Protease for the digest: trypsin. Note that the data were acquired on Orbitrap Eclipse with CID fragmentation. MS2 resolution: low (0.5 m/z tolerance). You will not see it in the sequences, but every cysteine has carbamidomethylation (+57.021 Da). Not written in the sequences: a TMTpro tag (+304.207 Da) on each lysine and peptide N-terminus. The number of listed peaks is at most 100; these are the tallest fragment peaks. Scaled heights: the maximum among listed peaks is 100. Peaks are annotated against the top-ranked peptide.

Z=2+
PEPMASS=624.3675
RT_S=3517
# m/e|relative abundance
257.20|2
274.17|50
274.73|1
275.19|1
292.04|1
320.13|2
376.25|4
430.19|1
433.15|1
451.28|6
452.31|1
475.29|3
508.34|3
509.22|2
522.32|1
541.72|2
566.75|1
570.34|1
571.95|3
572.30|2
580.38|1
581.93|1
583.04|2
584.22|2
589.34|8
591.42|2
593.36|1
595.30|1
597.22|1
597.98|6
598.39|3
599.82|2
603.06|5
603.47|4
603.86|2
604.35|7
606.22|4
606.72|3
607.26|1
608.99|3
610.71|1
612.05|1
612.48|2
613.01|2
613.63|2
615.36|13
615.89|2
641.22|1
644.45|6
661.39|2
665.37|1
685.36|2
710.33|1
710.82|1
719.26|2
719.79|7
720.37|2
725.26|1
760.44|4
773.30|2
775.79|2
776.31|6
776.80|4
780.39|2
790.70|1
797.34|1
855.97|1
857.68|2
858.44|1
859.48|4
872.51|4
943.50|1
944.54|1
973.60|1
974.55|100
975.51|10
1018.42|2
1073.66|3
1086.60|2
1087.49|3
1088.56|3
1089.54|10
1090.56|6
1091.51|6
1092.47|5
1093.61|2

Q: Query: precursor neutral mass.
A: 1246.720 Da; that is (m/z − 1.00728) times 2.

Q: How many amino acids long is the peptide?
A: The peptide is 9 residues long.

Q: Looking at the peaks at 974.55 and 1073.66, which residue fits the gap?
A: The peaks are 99.11 apart, matching valine (V) with residue mass 99.07.

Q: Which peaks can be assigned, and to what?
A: [(274.17, "y2 +VR"), (644.45, "y6"), (872.51, "y8 +VE"), (376.25, "b1 +A"), (475.29, "b2 +V"), (604.35, "b3 +E"), (760.44, "b5 +GV"), (859.48, "b6 +V"), (974.55, "b7 +D"), (1073.66, "b8 +V"), (257.20, "y2-NH3"), (615.36, "parent-H2O(2+)"), (975.51, "b7 isotope")]

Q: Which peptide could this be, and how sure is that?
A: AVEGVVDVR (firm)

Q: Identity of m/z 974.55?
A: m/z: 974.55 | Ion: b7 | Description: the first 7 residues (AVEGVVD), charge 1+

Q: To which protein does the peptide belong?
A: Inosine-5'-monophosphate dehydrogenase (KY5_7548, A0A291QM24), residues 198 to 206 (not unique: other genes encoding it, 1).